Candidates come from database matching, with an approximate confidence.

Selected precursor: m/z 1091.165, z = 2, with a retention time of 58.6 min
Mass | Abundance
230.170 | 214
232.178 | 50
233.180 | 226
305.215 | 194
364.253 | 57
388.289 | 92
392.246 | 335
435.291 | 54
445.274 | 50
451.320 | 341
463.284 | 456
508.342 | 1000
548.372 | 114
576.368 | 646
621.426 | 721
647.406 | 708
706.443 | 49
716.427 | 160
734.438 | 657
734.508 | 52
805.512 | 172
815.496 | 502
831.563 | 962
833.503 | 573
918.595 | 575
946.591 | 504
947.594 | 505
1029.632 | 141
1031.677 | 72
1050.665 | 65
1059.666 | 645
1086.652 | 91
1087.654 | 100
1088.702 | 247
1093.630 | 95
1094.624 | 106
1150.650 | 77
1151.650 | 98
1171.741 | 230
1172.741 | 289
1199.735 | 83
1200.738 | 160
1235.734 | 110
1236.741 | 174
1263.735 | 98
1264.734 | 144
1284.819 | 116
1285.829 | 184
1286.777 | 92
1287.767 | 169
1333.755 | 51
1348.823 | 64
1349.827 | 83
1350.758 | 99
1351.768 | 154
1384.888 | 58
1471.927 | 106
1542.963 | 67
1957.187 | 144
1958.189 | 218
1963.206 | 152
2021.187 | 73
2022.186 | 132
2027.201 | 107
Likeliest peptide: [TMTpro]-SALASVIM[Oxidation]GLSPILGK[TMTpro], probability 99%
Molecular formula: C86[13C]14H175N19[15N]4O27S
Calculated mass: 2180.3100 Da
Share of listed intensity explained: 79%
Backbone bonds with an ion: 15 of 15
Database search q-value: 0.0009
Order not fixed by the main ion series: none
Fragment ions: 305.22 [whole tag]; 364.25 [a1]; 392.25 [b1]; 435.29 [a2]; 445.27 [b2-18]; 451.32 [y1]; 463.28 [b2]; 508.34 [y2]; 548.37 [a3]; 576.37 [b3]; 621.43 [y3]; 647.41 [b4]; 706.44 [a5]; 716.43 [b5-18]; 734.44 [b5]; 734.51 [y4]; 805.51 [a6]; 815.50 [b6-18]; 831.56 [y5]; 833.50 [b6]; 918.60 [y6]; 946.59 [b7]; 947.59 [b7 M+1]; 1029.63 [b8-64]; 1031.68 [y7]; 1086.65 [b9-64]; 1087.65 [b9-64 M+1]; 1088.70 [y8]; 1093.63 [b8]; 1094.62 [b8 M+1]; 1150.65 [b9]; 1151.65 [b9 M+1]; 1171.74 [y9-64]; 1172.74 [y9-64 M+1]; 1199.74 [b10-64]; 1235.73 [y9]; 1263.74 [b10]; 1264.73 [b10 M+1]; 1284.82 [y10-64]; 1348.82 [y10]; 1349.83 [y10 M+1]; 1350.76 [b11]; 1351.77 [b11 M+1]

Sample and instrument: Source organism: Homo sapiens. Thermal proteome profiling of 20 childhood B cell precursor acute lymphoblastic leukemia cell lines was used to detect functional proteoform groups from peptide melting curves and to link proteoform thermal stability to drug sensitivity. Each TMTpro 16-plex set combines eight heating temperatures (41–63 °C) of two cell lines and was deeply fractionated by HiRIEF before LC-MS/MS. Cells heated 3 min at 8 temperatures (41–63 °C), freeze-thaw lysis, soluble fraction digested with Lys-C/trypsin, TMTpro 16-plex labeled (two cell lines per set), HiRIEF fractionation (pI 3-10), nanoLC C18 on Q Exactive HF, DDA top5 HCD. Conditions of this sample: material: cells; health: childhood B cell precursor acute lymphoblastic leukemia; extract: soluble protein after heat treatment; fraction: 56. The digestion used trypsin. Peptides were fragmented with HCD and the spectra were recorded on Q Exactive HF.